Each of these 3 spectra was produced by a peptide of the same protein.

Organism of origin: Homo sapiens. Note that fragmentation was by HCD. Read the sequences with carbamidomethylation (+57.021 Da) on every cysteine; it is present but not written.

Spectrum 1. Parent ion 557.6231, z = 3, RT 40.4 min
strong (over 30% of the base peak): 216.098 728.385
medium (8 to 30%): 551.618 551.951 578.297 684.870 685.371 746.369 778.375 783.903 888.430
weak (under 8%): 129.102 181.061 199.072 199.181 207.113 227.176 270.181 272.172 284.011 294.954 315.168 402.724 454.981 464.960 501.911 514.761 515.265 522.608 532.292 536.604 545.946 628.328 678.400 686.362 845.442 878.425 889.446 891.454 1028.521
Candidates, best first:
- SQSLNIHIAEPNYGK 99%
Assigned peaks:
y1-H2O: 129.102
b2-NH3: 199.072
b2: 216.098
internal SLN: 315.168
y9²⁺: 514.761
y9²⁺ 13C: 515.265
parent-H2O³⁺: 551.618
parent-NH3³⁺: 551.951
y5: 578.297
y11²⁺: 628.328
y12²⁺: 684.870
y12²⁺ 13C: 685.371
y13²⁺: 728.385
y7: 778.375
y14-NH3²⁺: 783.903
y8: 891.454
y9: 1028.521

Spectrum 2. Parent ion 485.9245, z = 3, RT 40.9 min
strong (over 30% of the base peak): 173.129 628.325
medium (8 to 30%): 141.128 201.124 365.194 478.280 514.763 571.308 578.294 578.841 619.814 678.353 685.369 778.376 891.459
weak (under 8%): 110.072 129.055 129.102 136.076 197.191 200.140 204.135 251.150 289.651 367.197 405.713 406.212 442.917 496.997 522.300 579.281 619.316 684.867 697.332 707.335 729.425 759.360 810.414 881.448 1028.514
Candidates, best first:
- SLNIHIAEPNYGK 99%
Assigned peaks:
Imm-H: 110.072
y1-H2O: 129.102
Imm-Y: 136.076
a2: 173.129
b2: 201.124
y2: 204.135
internal IH: 251.150
y5²⁺: 289.651
internal NIH: 365.194
y3: 367.197
internal LNIH: 478.280
y9²⁺: 514.763
y10²⁺: 571.308
y5: 578.294
y11-H2O²⁺: 619.316
y11-NH3²⁺: 619.814
y11²⁺: 628.325
y12²⁺: 684.867
y12²⁺ 13C: 685.369
y6: 707.335
y7: 778.376
y8: 891.459
y9: 1028.514

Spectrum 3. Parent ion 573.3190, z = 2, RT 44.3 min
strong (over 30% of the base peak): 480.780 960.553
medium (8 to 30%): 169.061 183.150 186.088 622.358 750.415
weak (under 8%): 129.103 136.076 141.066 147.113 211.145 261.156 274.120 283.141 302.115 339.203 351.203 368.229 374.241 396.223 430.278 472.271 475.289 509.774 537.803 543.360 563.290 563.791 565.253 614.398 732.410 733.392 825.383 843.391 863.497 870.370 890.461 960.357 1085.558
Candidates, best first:
- ANPIQFTLNK 99%
Assigned peaks:
y1-H2O: 129.103
y1: 147.113
b2-NH3: 169.061
internal PI-CO: 183.150
b2: 186.088
internal PI: 211.145
y2: 261.156
b3: 283.141
internal PIQ: 339.203
a4: 368.229
y3: 374.241
b4: 396.223
y8-NH3²⁺: 472.271
y4: 475.289
y8²⁺: 480.780
y9²⁺: 537.803
y5: 622.358
y6-H2O: 732.410
y6-NH3: 733.392
y6: 750.415
y7: 863.497
y8: 960.553

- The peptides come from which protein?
  Ribonucleoside-diphosphate reductase large subunit (RRM1, P23921).

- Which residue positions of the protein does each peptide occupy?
  SQSLNIHIAEPNYGK (705-719), SLNIHIAEPNYGK (707-719), ANPIQFTLNK (745-754).

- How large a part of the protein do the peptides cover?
  25/792 residues (3%).